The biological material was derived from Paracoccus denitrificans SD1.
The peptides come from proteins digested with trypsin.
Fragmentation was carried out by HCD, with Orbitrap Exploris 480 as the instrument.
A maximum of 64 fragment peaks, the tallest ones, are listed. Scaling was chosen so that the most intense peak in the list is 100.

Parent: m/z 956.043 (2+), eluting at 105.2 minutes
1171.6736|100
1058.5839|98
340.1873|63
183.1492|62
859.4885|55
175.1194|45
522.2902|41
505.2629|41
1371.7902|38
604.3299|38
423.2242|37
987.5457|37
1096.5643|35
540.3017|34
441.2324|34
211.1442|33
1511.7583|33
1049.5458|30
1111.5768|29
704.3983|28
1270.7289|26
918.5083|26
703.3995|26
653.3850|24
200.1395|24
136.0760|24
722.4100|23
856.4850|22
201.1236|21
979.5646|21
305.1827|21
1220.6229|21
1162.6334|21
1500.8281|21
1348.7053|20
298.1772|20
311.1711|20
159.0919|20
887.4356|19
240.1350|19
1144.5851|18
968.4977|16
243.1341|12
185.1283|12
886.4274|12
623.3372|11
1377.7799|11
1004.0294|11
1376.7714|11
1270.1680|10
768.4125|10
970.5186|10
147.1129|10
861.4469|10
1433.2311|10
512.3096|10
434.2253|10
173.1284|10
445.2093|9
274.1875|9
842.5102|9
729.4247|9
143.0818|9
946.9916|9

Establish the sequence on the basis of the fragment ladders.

The precursor at m/z 956.043, charge 2+, has a neutral mass of 1910.071 Da.

y-ion series, C-terminus onward, starting at 19.018 (water plus a proton):
y1 147.1129: +128.0951 = K
y3 305.1827: +158.0698 = a gap that may be A + S, or G + T (this step gives no order)
y4 434.2253: +129.0426 = E
y5 505.2629: +71.0376 = A
y6 604.3299: +99.0670 = V
y7 703.3995: +99.0696 = V
y ion 859.4885: +156.0890 = a gap that may be R, or G + V (this step gives no order)
y ion 987.5457: +128.0572 = Q
y ion 1058.5839: +71.0382 = A
y ion 1171.6736: +113.0897 = L/I
y ion 1270.7289: +99.0553 = V
y ion 1371.7902: +101.0613 = T
y ion 1500.8281: +129.0379 = E
Last y -> MH+ (whole peptide): 410.25 = residues not identified by this step

Starting from a proton (1.007), the b series reads from the N-terminus:
b2 201.1236: +200.1163 = a gap that may be L/I + S, or T + V (this step gives no order)
b3 298.1772: +97.0536 = P
b5 540.3017: +242.1245 = a gap that may be E + L/I, or K + N (this step gives no order)

Given the precursor mass, the b ion at 298.1772 and the y ion at 1500.8281 break bonds that are 113.08 apart: L/I

The steps fix <200.1163>PLETVLAQ<156.0890>VVAE<158.0698>K, where a mass stands for residues that they leave open. Mass does not tell L from I, so L stands for either.

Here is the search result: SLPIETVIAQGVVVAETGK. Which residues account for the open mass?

The gap of 200.1163 is SL, calculated 200.116.
The gap of 156.0890 is GV, calculated 156.090.
The gap of 158.0698 is TG, calculated 158.069.
Peptide mass: 1910.072 Da (calculated).

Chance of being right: 99%
Peak identities:
- y12, 1171.6736
- y11, 1058.5839
- PIE internal, 340.1873
- LP-CO internal, 183.1492
- y9, 859.4885
- b5-H2O, 522.2902
- y5, 505.2629
- y14, 1371.7902
- y6, 604.3299
- y10, 987.5457
- b5, 540.3017
- PIET internal, 441.2324
- LP internal, 211.1442
- y13, 1270.7289
- y7, 703.3995
- PIETVI internal, 653.3850
- b7-H2O, 722.4100
- b2, 201.1236
- y3, 305.1827
- y15, 1500.8281
- b3, 298.1772
- IE internal, 243.1341
- IA internal, 185.1283
- b6-H2O, 623.3372
- y10-NH3, 970.5186
- y1, 147.1129
- a5, 512.3096
- y4, 434.2253
- a2, 173.1284